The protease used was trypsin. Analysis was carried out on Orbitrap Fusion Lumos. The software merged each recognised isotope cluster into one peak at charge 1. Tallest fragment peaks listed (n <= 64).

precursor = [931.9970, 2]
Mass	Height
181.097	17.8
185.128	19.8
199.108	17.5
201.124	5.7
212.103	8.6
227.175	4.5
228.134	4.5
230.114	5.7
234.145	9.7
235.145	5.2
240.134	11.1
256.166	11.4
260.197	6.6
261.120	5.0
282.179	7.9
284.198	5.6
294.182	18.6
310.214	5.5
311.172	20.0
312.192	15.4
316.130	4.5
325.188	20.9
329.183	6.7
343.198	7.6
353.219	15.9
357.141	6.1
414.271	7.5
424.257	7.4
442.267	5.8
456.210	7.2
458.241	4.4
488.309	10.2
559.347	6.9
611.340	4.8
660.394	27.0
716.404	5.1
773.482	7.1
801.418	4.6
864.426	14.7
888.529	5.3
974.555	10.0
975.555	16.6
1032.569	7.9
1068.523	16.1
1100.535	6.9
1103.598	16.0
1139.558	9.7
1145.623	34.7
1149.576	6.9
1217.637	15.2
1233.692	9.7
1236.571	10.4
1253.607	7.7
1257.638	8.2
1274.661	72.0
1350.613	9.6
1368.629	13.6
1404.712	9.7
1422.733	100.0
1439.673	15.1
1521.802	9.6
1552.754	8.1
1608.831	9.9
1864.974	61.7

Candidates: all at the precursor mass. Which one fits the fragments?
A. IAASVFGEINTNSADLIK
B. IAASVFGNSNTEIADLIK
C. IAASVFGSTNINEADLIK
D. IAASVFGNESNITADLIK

Option D, IAASVFGNESNITADLIK. b and y ions matched: 9 for A, 10 for B, 9 for C and 13 for D.

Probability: 99%
Peak assignments: 1274.661 = y_12, 660.394 = y_6, 325.188 = b_4-H2O, 311.172 = NIT-H2O internal, 185.128 = b_2, 1103.598 = y_10, 1217.637 = y_11, 256.166 = b_3, 488.309 = y_4, 974.555 = y_9, 1404.712 = y_13-NH3, 212.103 = AAS-H2O internal, 1257.638 = y_12-NH3, 343.198 = b_4, 414.271 = a_5, 424.257 = b_5-H2O, 773.482 = y_7, 559.347 = y_5, 329.183 = NIT internal, 260.197 = y_2, 442.267 = b_5, 230.114 = AAS internal